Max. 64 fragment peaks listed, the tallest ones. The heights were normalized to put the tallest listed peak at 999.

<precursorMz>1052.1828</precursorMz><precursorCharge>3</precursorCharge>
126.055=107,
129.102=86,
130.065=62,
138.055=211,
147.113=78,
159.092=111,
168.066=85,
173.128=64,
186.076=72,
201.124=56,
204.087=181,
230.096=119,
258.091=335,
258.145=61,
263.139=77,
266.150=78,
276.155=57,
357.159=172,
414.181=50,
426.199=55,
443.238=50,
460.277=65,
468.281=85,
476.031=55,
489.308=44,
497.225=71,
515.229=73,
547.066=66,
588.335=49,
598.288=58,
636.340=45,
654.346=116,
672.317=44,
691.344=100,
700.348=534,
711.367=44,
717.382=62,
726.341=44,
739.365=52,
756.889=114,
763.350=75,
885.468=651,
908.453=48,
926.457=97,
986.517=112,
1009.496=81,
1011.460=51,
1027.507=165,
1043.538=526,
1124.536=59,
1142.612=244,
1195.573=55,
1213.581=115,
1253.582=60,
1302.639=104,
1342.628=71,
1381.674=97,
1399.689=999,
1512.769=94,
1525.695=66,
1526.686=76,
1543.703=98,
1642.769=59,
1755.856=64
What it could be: {"SLGPLGEGSQTWEGSGVLPC[Carbamidomethyl]VGTPAEQALEK": "near certain"}
PTMs: carbamidomethylation on C20 | Chemical formula: C136H216N36O48S | Mass error: -0.7 ppm | Explained intensity: 80% | Backbone bonds with an ion: 22 of 30 | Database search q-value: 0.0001 | Source protein: Retinol-binding protein 3 (RBP3, P12661) | Organism: Bos taurus | Stretches of unproven order: S1-L2, P4-L5, G6-E7, S9-Q10, G14-G16, P24-A25, A28-L29
Fragment matches:
126.055=107 none,
129.102=86 y1-18,
130.065=62 none,
138.055=211 none,
147.113=78 y1,
159.092=111 Imm-W,
168.066=85 none,
173.128=64 a2,
186.076=72 none,
201.124=56 b2,
204.087=181 none,
230.096=119 int(PC[Carbamidomethyl]-28),
258.091=335 int(PC[Carbamidomethyl]),
258.145=61 b3,
263.139=77 none,
266.150=78 none,
276.155=57 y2,
357.159=172 int(PC[Carbamidomethyl]V),
414.181=50 int(PC[Carbamidomethyl]VG),
426.199=55 int(PAEQ),
443.238=50 y8(2+),
460.277=65 y4,
468.281=85 b5,
476.031=55 none,
489.308=44 none,
497.225=71 none,
515.229=73 int(PC[Carbamidomethyl]VGT),
547.066=66 none,
588.335=49 y5,
598.288=58 none,
636.340=45 b7-18,
654.346=116 b7,
672.317=44 none,
691.344=100 y13-18(2+),
700.348=534 y13(2+),
711.367=44 b8,
717.382=62 y6,
726.341=44 none,
739.365=52 none,
756.889=114 y14(2+),
763.350=75 none,
885.468=651 y8,
908.453=48 b10-18,
926.457=97 b10,
986.517=112 y9,
1009.496=81 b11-18,
1011.460=51 none,
1027.507=165 b11,
1043.538=526 y10,
1124.536=59 none,
1142.612=244 y11,
1195.573=55 b12-18,
1213.581=115 b12,
1253.582=60 none,
1302.639=104 y12,
1342.628=71 b13,
1381.674=97 y13-18,
1399.689=999 y13,
1512.769=94 y14,
1525.695=66 b16-18,
1526.686=76 b16-17,
1543.703=98 b16,
1642.769=59 b17,
1755.856=64 b18

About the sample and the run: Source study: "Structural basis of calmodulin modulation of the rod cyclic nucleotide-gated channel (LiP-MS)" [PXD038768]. The sample originates from Bos taurus. Sample details: material: rod outer segment membranes. Digestion was done with trypsin. The instrument was Orbitrap Exploris 480, and the fragmentation method was HCD.